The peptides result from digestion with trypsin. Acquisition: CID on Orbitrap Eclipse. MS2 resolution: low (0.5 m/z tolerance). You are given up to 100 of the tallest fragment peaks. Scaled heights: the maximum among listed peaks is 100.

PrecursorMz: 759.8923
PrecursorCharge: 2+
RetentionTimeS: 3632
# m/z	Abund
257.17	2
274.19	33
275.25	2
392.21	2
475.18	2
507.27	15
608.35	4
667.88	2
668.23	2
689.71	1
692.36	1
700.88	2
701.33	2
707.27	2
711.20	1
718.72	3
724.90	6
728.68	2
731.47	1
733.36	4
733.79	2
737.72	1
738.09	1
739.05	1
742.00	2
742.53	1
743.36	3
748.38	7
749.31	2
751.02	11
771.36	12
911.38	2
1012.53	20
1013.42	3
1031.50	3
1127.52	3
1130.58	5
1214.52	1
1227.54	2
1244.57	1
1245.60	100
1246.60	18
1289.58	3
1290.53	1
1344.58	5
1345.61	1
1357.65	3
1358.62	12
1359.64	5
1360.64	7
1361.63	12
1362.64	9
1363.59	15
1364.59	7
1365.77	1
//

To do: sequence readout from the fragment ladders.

At charge 2+, a precursor m/z of 759.8923 gives a neutral mass of 1517.770 Da.

y series, C-terminal end first, starting from the mass of water plus a proton (19.018):
y2 274.19: +255.17 = a gap that could be R + V
y? 748.38: +474.19 = an unassigned stretch
y? 1012.53: +264.15 = a gap that could be T + Y
y? 1127.52: +114.99 = D
Last y ion to MH+: 391.26 = S with the terminal +304.21

b series, read from the N-terminus, beginning at a proton (1.007):
b2 507.27: +506.26 = a gap that could be A + M, or D + S, or T + T, after taking off the terminal +304.21
b3 608.35: +101.08 = T
b4 771.36: +163.01 = Y
b6 1031.50: +260.14 = a gap that could be E + M, or F + L/I, or L/I + M(+15.99), or P + Y
b7 1130.58: +99.08 = V
b8 1245.60: +115.02 = D
b9 1344.58: +98.98 = V
Taking water and the last b ion from MH+ leaves 156.19 = R

Reading, N- to C-terminus: (tmtpro)-SDTY[260.14 Da]VDVR (unresolved stretches are given as masses).

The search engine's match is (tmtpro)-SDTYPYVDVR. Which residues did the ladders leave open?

260.14 Da is PY, whose residues add up to 260.116.
Calculated mass 1517.769 Da; observed 1517.770 Da.

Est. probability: 99%
Peak identities: 274.19 [y2+] | 507.27 [b2+] | 608.35 [b3+] | 743.36 [a4+] | 748.38 [y6+] | 749.31 [y6+ isotope] | 751.02 [prec-H2O++] | 771.36 [b4+] | 1012.53 [y8+] | 1031.50 [b6+] | 1127.52 [y9+] | 1130.58 [b7+] | 1227.54 [b8-H2O+] | 1245.60 [b8+] | 1246.60 [b8+ isotope] | 1344.58 [b9+] | 1345.61 [b9+ isotope]